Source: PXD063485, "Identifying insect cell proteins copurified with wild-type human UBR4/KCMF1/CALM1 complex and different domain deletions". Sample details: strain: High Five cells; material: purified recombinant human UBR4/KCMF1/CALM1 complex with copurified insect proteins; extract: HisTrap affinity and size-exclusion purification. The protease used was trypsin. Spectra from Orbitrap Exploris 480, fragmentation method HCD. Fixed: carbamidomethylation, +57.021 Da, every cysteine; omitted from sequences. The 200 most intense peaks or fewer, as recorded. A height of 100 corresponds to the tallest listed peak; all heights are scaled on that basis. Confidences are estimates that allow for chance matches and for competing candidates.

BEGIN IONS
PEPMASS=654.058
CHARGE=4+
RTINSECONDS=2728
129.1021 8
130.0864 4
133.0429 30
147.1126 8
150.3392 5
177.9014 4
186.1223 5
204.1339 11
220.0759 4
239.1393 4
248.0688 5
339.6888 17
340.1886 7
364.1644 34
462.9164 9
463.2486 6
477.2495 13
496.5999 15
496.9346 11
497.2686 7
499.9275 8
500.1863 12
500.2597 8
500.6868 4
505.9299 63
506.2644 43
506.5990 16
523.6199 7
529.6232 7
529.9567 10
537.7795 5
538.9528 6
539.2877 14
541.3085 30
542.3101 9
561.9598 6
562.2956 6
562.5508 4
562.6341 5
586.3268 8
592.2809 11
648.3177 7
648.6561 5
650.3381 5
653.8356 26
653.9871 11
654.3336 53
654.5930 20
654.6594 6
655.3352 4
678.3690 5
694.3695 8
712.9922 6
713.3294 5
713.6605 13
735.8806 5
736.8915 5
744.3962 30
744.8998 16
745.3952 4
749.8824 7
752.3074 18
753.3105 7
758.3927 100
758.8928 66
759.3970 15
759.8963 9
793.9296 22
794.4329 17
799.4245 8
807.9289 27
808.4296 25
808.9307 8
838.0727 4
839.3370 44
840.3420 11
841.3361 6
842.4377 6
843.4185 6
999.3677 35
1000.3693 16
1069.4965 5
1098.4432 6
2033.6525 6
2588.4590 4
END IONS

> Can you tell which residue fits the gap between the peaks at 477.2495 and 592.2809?
For a gap of 115.0314, the match is aspartate (D), with residue mass 115.0269.

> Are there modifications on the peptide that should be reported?
Negative.

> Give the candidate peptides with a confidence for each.
RGLVDHLSRHTGGEVCSCDICGK (prob. 99%)

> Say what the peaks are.
y1-H2O at 129.10 | y1-NH3 at 130.09 | C(cam) immonium at 133.04 | y1 at 147.11 | y2-H2O at 186.12 | y2 at 204.13 | CS-CO internal at 220.08 | CS internal at 248.07 | b6²⁺ at 339.69 | b6²⁺ iso1 at 340.19 | y3 at 364.16 | b13³⁺ at 462.92 | b13³⁺ iso1 at 463.25 | y4 at 477.25 | y8²⁺ at 500.19 | y8²⁺ iso1 at 500.69 | b14³⁺ at 505.93 | b14³⁺ iso1 at 506.26 | b14³⁺ iso2 at 506.60 | b15³⁺ at 538.95 | b5 at 541.31 | b5 iso1 at 542.31 | b10²⁺ at 586.33 | y5 at 592.28 | b6 at 678.37 | b19³⁺ at 712.99 | b19³⁺ iso1 at 713.33 | b14-NH3²⁺ at 749.88 | y6 at 752.31 | y6 iso1 at 753.31 | b14²⁺ at 758.39 | b14²⁺ iso1 at 758.89 | b14²⁺ iso2 at 759.40 | b14²⁺ iso3 at 759.90 | b15²⁺ at 807.93 | b15²⁺ iso1 at 808.43 | b15²⁺ iso2 at 808.93 | y7 at 839.34 | y7 iso1 at 840.34 | y8 at 999.37 | y8 iso1 at 1000.37 | y9 at 1098.44